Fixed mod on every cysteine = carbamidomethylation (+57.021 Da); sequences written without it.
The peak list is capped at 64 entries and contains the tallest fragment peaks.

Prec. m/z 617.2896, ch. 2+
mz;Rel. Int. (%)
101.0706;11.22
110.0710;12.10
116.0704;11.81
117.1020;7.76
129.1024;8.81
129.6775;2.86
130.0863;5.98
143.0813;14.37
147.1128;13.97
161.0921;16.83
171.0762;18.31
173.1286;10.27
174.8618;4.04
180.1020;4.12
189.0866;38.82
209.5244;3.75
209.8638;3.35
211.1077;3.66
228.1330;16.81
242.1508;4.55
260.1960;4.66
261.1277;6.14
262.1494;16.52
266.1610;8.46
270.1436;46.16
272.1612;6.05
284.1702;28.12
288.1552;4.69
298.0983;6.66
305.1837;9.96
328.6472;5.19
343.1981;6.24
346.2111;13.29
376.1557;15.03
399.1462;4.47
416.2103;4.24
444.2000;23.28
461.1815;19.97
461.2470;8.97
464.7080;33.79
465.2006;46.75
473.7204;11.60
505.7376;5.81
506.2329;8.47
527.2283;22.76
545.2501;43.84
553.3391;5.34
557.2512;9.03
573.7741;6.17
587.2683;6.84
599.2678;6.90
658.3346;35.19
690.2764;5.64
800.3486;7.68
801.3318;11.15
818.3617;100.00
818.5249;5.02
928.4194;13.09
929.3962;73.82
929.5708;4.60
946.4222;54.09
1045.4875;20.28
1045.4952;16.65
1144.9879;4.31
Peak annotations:
immonium Q	101.0706
immonium H	110.0710
y1-H2O	129.1024
y1-NH3	130.0863
y1	147.1128
a2	161.0921
b2-H2O	171.0762
b2	189.0866
int VQ	228.1330
y2-H2O	266.1610
b3-H2O	270.1436
y2	284.1702
b3	288.1552
int CH	298.0983
int TCH	399.1462
b4	416.2103
y3	444.2000
y7-H2O^2+	464.7080
y7-NH3^2+	465.2006
y7^2+	473.7204
y4	545.2501
y9^2+	573.7741
y5	658.3346
y6-H2O	800.3486
y6-NH3	801.3318
y6	818.3617
y7-H2O	928.4194
y7-NH3	929.3962
y7	946.4222
y8	1045.4952
Possible peptides:
- STVQCLTCHK	0.99
Molecular formula: C49H84N16O17S2
Calculated monoisotopic mass: 1232.5642 Da
Error: +0.4 ppm
Measured neutral mass: 1232.565 Da

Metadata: The digesting enzyme was trypsin. What were the spectra measured on? Orbitrap Fusion Lumos.